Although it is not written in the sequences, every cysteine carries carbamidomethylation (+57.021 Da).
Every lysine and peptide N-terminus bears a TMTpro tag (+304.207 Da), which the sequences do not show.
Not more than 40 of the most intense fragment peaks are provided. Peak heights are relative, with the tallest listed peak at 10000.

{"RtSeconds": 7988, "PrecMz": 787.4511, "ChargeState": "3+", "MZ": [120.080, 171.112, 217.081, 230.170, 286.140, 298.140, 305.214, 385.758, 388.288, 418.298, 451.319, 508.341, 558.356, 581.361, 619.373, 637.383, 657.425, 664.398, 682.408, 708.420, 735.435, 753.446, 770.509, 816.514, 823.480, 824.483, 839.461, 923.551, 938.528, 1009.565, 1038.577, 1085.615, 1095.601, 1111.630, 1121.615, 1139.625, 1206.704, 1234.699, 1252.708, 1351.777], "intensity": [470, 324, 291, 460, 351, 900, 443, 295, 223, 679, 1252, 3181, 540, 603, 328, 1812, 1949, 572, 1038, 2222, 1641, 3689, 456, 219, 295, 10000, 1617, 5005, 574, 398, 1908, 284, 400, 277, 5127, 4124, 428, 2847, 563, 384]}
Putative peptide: LYTAAVDTIVAVMAEGK, 99%
Bond coverage: 16 of 16 | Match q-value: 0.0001 | From protein: Malignant T-cell-amplified sequence 2 (Mcts2, Q9CQ21) | Protein positions: 123-139 | Stretches of unproven order: none
Peaks accounted for: internal-AV = 171.112, internal-DT = 217.081, internal-AVD = 286.140, cleaved tag = 305.214, b1 = 418.298, y1 = 451.319, y2 = 508.341, b2 = 581.361, y3-H2O = 619.373, y3 = 637.383, b3-H2O = 664.398, b3 = 682.408, y4 = 708.420, b4-H2O = 735.435, b4 = 753.446, b5 = 824.483, y5 = 839.461, b6 = 923.551, y6 = 938.528, y7 = 1009.565, b7 = 1038.577, a8 = 1111.630, b8-H2O = 1121.615, b8 = 1139.625, b9-H2O = 1234.699, b9 = 1252.708, b10 = 1351.777

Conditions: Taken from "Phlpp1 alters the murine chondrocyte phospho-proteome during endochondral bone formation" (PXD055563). Material from Mus musculus was analysed. Recorded for this sample: material: chondrocytes; extract: total protein (unenriched); fraction: 08. enzyme=trypsin. What were the spectra measured on? Orbitrap Fusion Lumos.